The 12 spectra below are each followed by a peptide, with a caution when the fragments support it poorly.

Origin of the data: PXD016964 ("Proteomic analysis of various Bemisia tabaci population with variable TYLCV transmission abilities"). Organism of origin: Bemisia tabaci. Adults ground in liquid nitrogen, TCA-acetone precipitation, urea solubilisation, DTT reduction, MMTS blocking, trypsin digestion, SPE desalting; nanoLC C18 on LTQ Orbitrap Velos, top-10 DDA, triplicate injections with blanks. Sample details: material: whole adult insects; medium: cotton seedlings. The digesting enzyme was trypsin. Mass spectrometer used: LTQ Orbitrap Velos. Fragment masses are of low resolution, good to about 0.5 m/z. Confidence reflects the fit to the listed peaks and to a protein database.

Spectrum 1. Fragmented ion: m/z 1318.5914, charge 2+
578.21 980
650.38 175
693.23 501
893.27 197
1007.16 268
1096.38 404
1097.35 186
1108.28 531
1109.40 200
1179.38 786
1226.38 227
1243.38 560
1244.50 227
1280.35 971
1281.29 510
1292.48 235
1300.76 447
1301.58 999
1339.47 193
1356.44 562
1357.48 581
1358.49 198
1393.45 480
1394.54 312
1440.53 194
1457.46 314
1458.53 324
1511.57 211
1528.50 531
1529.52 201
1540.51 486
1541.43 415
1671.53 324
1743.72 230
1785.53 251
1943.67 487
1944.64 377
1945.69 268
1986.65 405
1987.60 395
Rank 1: GHLDNISNNMFLTATNAEN(deam)GEMNK 0.85 / GHLDNISNNMFLTATNAENGEMN(deam)K 0.10
Too few site-determining ions to place the modification firmly.
Chemical formula: C108H170N32O41S2
Bond coverage: 12 of 23
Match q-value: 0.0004
Neutral mass: 2635.168 Da
Order not shown by the fragments: G1-I6, S7-N8, A17-E18, G20-K24
Peak labels for the leading candidate:
578.21 980 y5
650.38 175 ?
693.23 501 y6
893.27 197 y8
1007.16 268 y9
1096.38 404 b10
1097.35 186 b10 isotope
1108.28 531 y10
1109.40 200 y10 isotope
1179.38 786 y11
1226.38 227 b11-NH3
1243.38 560 b11
1244.50 227 b11 isotope
1280.35 971 y12
1281.29 510 y12 isotope
1292.48 235 ?
1300.76 447 ?
1301.58 999 ?
1339.47 193 b12-NH3
1356.44 562 b12
1357.48 581 b12 isotope
1358.49 198 ?
1393.45 480 y13
1394.54 312 y13 isotope
1440.53 194 b13-NH3
1457.46 314 b13
1458.53 324 b13 isotope
1511.57 211 b14-NH3
1528.50 531 b14
1529.52 201 b14 isotope
1540.51 486 y14
1541.43 415 y14 isotope
1671.53 324 y15
1743.72 230 b16
1785.53 251 y16
1943.67 487 b18
1944.64 377 b18 isotope
1945.69 268 ?
1986.65 405 y18
1987.60 395 y18 isotope

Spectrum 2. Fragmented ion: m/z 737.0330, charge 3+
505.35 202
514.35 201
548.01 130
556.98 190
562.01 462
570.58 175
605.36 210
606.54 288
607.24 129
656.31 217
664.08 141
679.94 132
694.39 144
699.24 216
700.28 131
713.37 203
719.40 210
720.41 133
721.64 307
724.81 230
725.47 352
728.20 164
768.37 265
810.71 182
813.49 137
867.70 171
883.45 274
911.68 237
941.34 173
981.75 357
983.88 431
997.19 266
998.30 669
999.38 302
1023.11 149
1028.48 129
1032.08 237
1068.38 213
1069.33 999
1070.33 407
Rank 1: AKLEQ(deam)ELQSIANDYEEVTK 0.50 / AKLEQELQSIAN(deam)DYEEVTK 0.25 / AKLEQELQ(deam)SIANDYEEVTK 0.10
Too few site-determining ions to place the modification firmly.
Neutral mass: 2208.077 Da
Peak labels for the leading candidate:
505.35 202 ?
514.35 201 ?
548.01 130 ?
556.98 190 ?
562.01 462 ?
570.58 175 ?
605.36 210 y5
606.54 288 ?
607.24 129 b11²⁺
656.31 217 ?
664.08 141 b12²⁺
679.94 132 ?
694.39 144 ?
699.24 216 y12²⁺
700.28 131 ?
713.37 203 ?
719.40 210 ?
720.41 133 ?
721.64 307 b13²⁺
724.81 230 ?
725.47 352 ?
728.20 164 ?
768.37 265 y6
810.71 182 ?
813.49 137 b7
867.70 171 b15²⁺
883.45 274 y7
911.68 237 ?
941.34 173 b8
981.75 357 b17²⁺
983.88 431 ?
997.19 266 ?
998.30 669 ?
999.38 302 ?
1023.11 149 b18-H2O²⁺
1028.48 129 b9
1032.08 237 b18²⁺
1068.38 213 y9
1069.33 999 y18²⁺
1070.33 407 ?

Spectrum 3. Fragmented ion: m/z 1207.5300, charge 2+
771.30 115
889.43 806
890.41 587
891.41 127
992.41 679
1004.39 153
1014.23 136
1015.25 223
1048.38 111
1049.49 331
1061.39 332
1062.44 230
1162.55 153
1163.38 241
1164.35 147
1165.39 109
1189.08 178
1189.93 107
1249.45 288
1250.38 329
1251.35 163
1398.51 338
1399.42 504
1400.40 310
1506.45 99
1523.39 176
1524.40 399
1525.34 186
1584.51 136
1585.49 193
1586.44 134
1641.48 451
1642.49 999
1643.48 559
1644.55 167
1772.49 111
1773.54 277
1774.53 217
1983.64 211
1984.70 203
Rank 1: WENPLMGWC(mmts)STGDPLSNMSLK with an M+2 precursor 0.80 / WEN(deam)PLMGWC(mmts)STGDPLSNMSLK with an M+1 precursor 0.10 / WENPLMGWC(mmts)STGDPLSN(deam)MSLK with an M+1 precursor 0.05
The extra dalton could be deamidation or an isotope peak.
Neutral mass: 2413.045 Da (M+2 peak)
Peak labels for the leading candidate:
771.30 115 b6
889.43 806 y8
890.41 587 y8 isotope
891.41 127 ?
992.41 679 y18²⁺
1004.39 153 y9
1014.23 136 b8
1015.25 223 ?
1048.38 111 ?
1049.49 331 ?
1061.39 332 y10
1062.44 230 y10 isotope
1162.55 153 y11
1163.38 241 b9
1164.35 147 b9 isotope
1165.39 109 ?
1189.08 178 ?
1189.93 107 ?
1249.45 288 y12
1250.38 329 b10
1251.35 163 b10 isotope
1398.51 338 y13
1399.42 504 ?
1400.40 310 ?
1506.45 99 b13-NH3
1523.39 176 b13
1524.40 399 ?
1525.34 186 ?
1584.51 136 y14
1585.49 193 ?
1586.44 134 ?
1641.48 451 y15
1642.49 999 ?
1643.48 559 ?
1644.55 167 ?
1772.49 111 y16
1773.54 277 ?
1774.53 217 ?
1983.64 211 ?
1984.70 203 ?

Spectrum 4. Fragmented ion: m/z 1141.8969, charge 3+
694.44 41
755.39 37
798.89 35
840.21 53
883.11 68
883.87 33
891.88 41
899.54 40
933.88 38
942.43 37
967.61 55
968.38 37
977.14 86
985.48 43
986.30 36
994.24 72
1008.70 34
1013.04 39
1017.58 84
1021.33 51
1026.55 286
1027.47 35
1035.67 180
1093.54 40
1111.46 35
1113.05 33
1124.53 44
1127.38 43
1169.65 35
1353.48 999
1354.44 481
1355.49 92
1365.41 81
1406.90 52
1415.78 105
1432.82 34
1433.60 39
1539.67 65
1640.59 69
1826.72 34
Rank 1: SPAPVNYNPYHVGVTSVTSVPYVSNVTPC(mmts)SLK with an M+1 precursor 0.90
Chemical formula: C153H236N38O47S2
Bond coverage: 8 of 31
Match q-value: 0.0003
Neutral mass: 3422.669 Da (M+1 peak)
Order not shown by the fragments: S1-T15, S16-V17, S19-V20, P21-Y22, S24-V26, P28-K32
Peak labels:
694.44 41 ?
755.39 37 ?
798.89 35 b15²⁺
840.21 53 ?
883.11 68 ?
883.87 33 ?
891.88 41 b17²⁺
899.54 40 ?
933.88 38 ?
942.43 37 b18²⁺
967.61 55 ?
968.38 37 ?
977.14 86 b19-H2O²⁺ or y9-NH3
985.48 43 ?
986.30 36 ?
994.24 72 y9
1008.70 34 ?
1013.04 39 ?
1017.58 84 ?
1021.33 51 ?
1026.55 286 b20-H2O²⁺
1027.47 35 ?
1035.67 180 b20²⁺
1093.54 40 y10
1111.46 35 ?
1113.05 33 ?
1124.53 44 ?
1127.38 43 ?
1169.65 35 ?
1353.48 999 y12
1354.44 481 y12 isotope
1355.49 92 ?
1365.41 81 b26²⁺
1406.90 52 ?
1415.78 105 b27²⁺
1432.82 34 ?
1433.60 39 ?
1539.67 65 y14
1640.59 69 y15
1826.72 34 y17

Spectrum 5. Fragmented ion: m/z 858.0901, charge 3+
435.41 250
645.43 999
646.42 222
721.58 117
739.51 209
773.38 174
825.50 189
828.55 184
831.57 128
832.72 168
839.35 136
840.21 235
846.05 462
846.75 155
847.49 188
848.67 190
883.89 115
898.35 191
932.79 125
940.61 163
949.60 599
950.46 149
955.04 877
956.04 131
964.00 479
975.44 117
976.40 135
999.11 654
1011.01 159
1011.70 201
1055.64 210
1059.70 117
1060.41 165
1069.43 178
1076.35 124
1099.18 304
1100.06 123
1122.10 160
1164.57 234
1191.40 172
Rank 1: QDMSLVNQTLHIDTQSDPIPYR with an M+1 precursor 0.98
Chemical formula: C110H175N31O38S
Bond coverage: 12 of 21
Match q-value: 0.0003
Neutral mass: 2571.248 Da (M+1 peak)
Order not shown by the fragments: Q1-D2, N7-Q8, T9-L10, H11-D13, S16-D17, P18-I19, P20-R22
Peak labels:
435.41 250 y3
645.43 999 y5
646.42 222 y5 isotope
721.58 117 y12²⁺
739.51 209 b13-H2O²⁺
773.38 174 ?
825.50 189 ?
828.55 184 y14²⁺
831.57 128 ?
832.72 168 ?
839.35 136 ?
840.21 235 ?
846.05 462 ?
846.75 155 ?
847.49 188 y7
848.67 190 ?
883.89 115 ?
898.35 191 ?
932.79 125 ?
940.61 163 ?
949.60 599 y16²⁺
950.46 149 ?
955.04 877 b17-H2O²⁺
956.04 131 ?
964.00 479 b17²⁺
975.44 117 y8
976.40 135 ?
999.11 654 y17²⁺
1011.01 159 ?
1011.70 201 ?
1055.64 210 y18²⁺
1059.70 117 ?
1060.41 165 ?
1069.43 178 b19²⁺
1076.35 124 y9
1099.18 304 y19²⁺
1100.06 123 ?
1122.10 160 ?
1164.57 234 y20²⁺
1191.40 172 ?

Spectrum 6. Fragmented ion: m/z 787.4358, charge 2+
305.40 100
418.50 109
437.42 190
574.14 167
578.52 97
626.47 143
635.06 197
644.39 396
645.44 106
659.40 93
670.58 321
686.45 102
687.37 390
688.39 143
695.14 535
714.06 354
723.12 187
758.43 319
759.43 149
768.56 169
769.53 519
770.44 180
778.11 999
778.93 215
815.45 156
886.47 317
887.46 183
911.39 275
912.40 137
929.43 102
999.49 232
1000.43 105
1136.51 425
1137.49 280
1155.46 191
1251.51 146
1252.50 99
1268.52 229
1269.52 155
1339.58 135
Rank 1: ALHDHLKNPEIASK with an M+1 precursor 0.99
Chemical formula: C69H113N21O21
Bond coverage: 11 of 13
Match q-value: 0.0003
Neutral mass: 1572.857 Da (M+1 peak)
Order not shown by the fragments: A1-L2, P9-E10
Peak labels:
305.40 100 y3
418.50 109 ?
437.42 190 b4
574.14 167 b5
578.52 97 b10²⁺
626.47 143 y11²⁺ or y6-H2O
635.06 197 b11²⁺
644.39 396 y6
645.44 106 y6 isotope
659.40 93 a6
670.58 321 b12²⁺
686.45 102 ?
687.37 390 b6
688.39 143 b6 isotope
695.14 535 y12²⁺
714.06 354 b13²⁺
723.12 187 ?
758.43 319 y7
759.43 149 y7 isotope
768.56 169 ?
769.53 519 ?
770.44 180 ?
778.11 999 p-H2O²⁺
778.93 215 ?
815.45 156 b7
886.47 317 y8
887.46 183 y8 isotope
911.39 275 b8-H2O
912.40 137 ?
929.43 102 b8
999.49 232 y9
1000.43 105 y9 isotope
1136.51 425 y10
1137.49 280 ?
1155.46 191 b10
1251.51 146 y11
1252.50 99 y11 isotope
1268.52 229 b11
1269.52 155 b11 isotope
1339.58 135 b12

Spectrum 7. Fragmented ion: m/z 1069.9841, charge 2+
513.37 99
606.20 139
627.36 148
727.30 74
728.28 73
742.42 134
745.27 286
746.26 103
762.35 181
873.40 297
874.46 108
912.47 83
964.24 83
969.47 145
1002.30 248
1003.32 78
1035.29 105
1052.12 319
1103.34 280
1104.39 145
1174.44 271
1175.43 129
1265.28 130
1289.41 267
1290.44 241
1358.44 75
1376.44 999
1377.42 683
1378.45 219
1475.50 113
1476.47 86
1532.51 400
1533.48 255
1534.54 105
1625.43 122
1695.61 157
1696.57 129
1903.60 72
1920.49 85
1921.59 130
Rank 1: AENQYGVSDATEMDNPVVAK with an M+1 precursor 0.99
Chemical formula: C89H140N24O35S
Bond coverage: 14 of 19
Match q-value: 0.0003
Neutral mass: 2137.954 Da (M+1 peak)
Order not shown by the fragments: A1-E2, P16-K20
Peak labels:
513.37 99 ?
606.20 139 b5
627.36 148 y6
727.30 74 ?
728.28 73 ?
742.42 134 y7
745.27 286 b7-NH3
746.26 103 b7-NH3 isotope
762.35 181 b7
873.40 297 y8
874.46 108 y8 isotope
912.47 83 y17²⁺
964.24 83 b9
969.47 145 y18²⁺
1002.30 248 y9
1003.32 78 y9 isotope
1035.29 105 b10
1052.12 319 ?
1103.34 280 y10
1104.39 145 y10 isotope
1174.44 271 y11
1175.43 129 y11 isotope
1265.28 130 b12
1289.41 267 y12
1290.44 241 y12 isotope
1358.44 75 y13-H2O
1376.44 999 y13
1377.42 683 y13 isotope
1378.45 219 ?
1475.50 113 y14
1476.47 86 y14 isotope
1532.51 400 y15
1533.48 255 y15 isotope
1534.54 105 ?
1625.43 122 b15
1695.61 157 y16
1696.57 129 y16 isotope
1903.60 72 b18-NH3
1920.49 85 ?
1921.59 130 ?

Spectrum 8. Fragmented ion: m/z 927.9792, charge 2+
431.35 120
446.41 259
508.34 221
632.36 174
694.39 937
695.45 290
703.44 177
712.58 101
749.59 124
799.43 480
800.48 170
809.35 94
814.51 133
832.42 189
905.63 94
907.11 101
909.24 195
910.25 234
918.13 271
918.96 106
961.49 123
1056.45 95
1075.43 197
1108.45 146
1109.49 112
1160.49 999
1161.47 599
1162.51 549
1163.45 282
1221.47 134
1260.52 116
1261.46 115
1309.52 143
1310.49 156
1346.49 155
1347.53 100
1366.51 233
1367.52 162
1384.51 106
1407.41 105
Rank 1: IRAEYIWIDGEYGIR with an M+1 precursor 0.90
Chemical formula: C86H128N22O24
Bond coverage: 6 of 14
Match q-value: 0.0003
Neutral mass: 1853.944 Da (M+1 peak)
Order not shown by the fragments: I1-E4, W7-I8, G10-E11, Y12-R15
Peak labels:
431.35 120 ?
446.41 259 ?
508.34 221 y4
632.36 174 ?
694.39 937 y6
695.45 290 y6 isotope
703.44 177 ?
712.58 101 ?
749.59 124 ?
799.43 480 ?
800.48 170 ?
809.35 94 y7
814.51 133 ?
832.42 189 ?
905.63 94 ?
907.11 101 ?
909.24 195 ?
910.25 234 ?
918.13 271 ?
918.96 106 ?
961.49 123 ?
1056.45 95 ?
1075.43 197 ?
1108.45 146 y9
1109.49 112 y9 isotope
1160.49 999 b9
1161.47 599 b9 isotope
1162.51 549 ?
1163.45 282 ?
1221.47 134 y10
1260.52 116 ?
1261.46 115 ?
1309.52 143 ?
1310.49 156 ?
1346.49 155 b11
1347.53 100 b11 isotope
1366.51 233 y11-H2O
1367.52 162 y11-H2O isotope
1384.51 106 y11
1407.41 105 ?

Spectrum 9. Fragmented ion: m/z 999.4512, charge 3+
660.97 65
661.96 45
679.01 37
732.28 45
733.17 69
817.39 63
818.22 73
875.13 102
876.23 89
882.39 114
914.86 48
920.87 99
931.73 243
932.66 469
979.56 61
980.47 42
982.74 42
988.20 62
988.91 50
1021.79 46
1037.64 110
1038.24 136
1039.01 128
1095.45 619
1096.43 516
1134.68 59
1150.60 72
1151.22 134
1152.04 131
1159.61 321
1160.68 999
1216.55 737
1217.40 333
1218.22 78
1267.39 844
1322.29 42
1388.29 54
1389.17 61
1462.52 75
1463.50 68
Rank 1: GYDQTLEDVLN(deam)DAVFDEDHDEMVVVK 0.25
Neutral mass: 2995.332 Da
Peak labels:
660.97 65 ?
661.96 45 ?
679.01 37 ?
732.28 45 ?
733.17 69 ?
817.39 63 ?
818.22 73 ?
875.13 102 ?
876.23 89 ?
882.39 114 ?
914.86 48 ?
920.87 99 ?
931.73 243 y16²⁺
932.66 469 ?
979.56 61 y17-H2O²⁺
980.47 42 ?
982.74 42 ?
988.20 62 ?
988.91 50 ?
1021.79 46 ?
1037.64 110 ?
1038.24 136 y18²⁺
1039.01 128 ?
1095.45 619 y19²⁺
1096.43 516 ?
1134.68 59 b10
1150.60 72 ?
1151.22 134 y20-H2O²⁺
1152.04 131 ?
1159.61 321 ?
1160.68 999 ?
1216.55 737 y21²⁺
1217.40 333 ?
1218.22 78 ?
1267.39 844 y22²⁺
1322.29 42 y23-H2O²⁺
1388.29 54 ?
1389.17 61 ?
1462.52 75 y12
1463.50 68 y12 isotope

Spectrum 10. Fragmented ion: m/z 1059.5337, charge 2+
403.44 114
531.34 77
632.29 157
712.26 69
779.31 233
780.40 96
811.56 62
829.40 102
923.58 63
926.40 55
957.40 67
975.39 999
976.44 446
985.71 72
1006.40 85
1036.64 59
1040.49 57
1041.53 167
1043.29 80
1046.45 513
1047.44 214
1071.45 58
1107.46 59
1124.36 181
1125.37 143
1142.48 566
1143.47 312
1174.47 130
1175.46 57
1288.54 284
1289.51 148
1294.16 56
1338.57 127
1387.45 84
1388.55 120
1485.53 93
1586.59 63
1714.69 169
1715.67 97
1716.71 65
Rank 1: SAVTEEIVNQAPVFTQPMR with an M+1 precursor 0.90
Chemical formula: C92H149N25O30S
Bond coverage: 9 of 18
Neutral mass: 2117.053 Da (M+1 peak)
Order not shown by the fragments: S1-I7, P12-V13, P17-R19
Peak labels:
403.44 114 ?
531.34 77 y4
632.29 157 y5
712.26 69 b7-H2O
779.31 233 y6
780.40 96 y6 isotope
811.56 62 ?
829.40 102 b8
923.58 63 ?
926.40 55 b9-NH3
957.40 67 y8-H2O
975.39 999 y8
976.44 446 y8 isotope
985.71 72 ?
1006.40 85 y18-H2O²⁺
1036.64 59 ?
1040.49 57 ?
1041.53 167 ?
1043.29 80 ?
1046.45 513 y9
1047.44 214 y9 isotope
1071.45 58 b10
1107.46 59 ?
1124.36 181 b11-H2O
1125.37 143 b11-H2O isotope
1142.48 566 b11
1143.47 312 b11 isotope
1174.47 130 y10
1175.46 57 y10 isotope
1288.54 284 y11
1289.51 148 y11 isotope
1294.16 56 ?
1338.57 127 b13
1387.45 84 y12
1388.55 120 ?
1485.53 93 b14
1586.59 63 b15
1714.69 169 b16
1715.67 97 b16 isotope
1716.71 65 ?

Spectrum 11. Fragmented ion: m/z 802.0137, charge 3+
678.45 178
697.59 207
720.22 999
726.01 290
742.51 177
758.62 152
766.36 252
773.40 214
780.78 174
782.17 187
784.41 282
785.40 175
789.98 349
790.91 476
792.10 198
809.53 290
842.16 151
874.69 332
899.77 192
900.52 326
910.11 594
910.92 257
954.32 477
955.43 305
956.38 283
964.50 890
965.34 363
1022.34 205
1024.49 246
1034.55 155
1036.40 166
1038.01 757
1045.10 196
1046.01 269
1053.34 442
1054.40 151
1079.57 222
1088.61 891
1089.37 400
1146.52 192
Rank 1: unassigned
Neutral mass: 2403.019 Da

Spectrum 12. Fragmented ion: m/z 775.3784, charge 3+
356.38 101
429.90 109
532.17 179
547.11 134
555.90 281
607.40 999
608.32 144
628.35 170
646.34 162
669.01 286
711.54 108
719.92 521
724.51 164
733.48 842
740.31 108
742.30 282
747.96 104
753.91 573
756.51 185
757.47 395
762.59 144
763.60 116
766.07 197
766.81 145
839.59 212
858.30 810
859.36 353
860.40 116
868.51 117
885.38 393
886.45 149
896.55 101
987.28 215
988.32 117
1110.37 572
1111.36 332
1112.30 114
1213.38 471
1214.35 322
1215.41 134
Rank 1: KKEEIQEPQPEEPDNPLM(ox)R with an M+1 precursor 0.90
Chemical formula: C98H159N27O36S
Bond coverage: 8 of 18
Neutral mass: 2323.113 Da (M+1 peak)
Order not shown by the fragments: K1-I5, P8-Q9, P10-E11, P13-D14, P16-R19
Peak labels:
356.38 101 ?
429.90 109 y7²⁺
532.17 179 y4
547.11 134 ?
555.90 281 b9²⁺
607.40 999 y10²⁺
608.32 144 ?
628.35 170 b5
646.34 162 y5
669.01 286 b11²⁺
711.54 108 ?
719.92 521 y12²⁺
724.51 164 b12-H2O²⁺
733.48 842 b12²⁺
740.31 108 ?
742.30 282 ?
747.96 104 ?
753.91 573 ?
756.51 185 b6
757.47 395 ?
762.59 144 ?
763.60 116 ?
766.07 197 ?
766.81 145 ?
839.59 212 ?
858.30 810 y7
859.36 353 y7 isotope
860.40 116 ?
868.51 117 ?
885.38 393 b7
886.45 149 b7 isotope
896.55 101 b15²⁺
987.28 215 y8
988.32 117 y8 isotope
1110.37 572 b9
1111.36 332 b9 isotope
1112.30 114 ?
1213.38 471 y10
1214.35 322 y10 isotope
1215.41 134 ?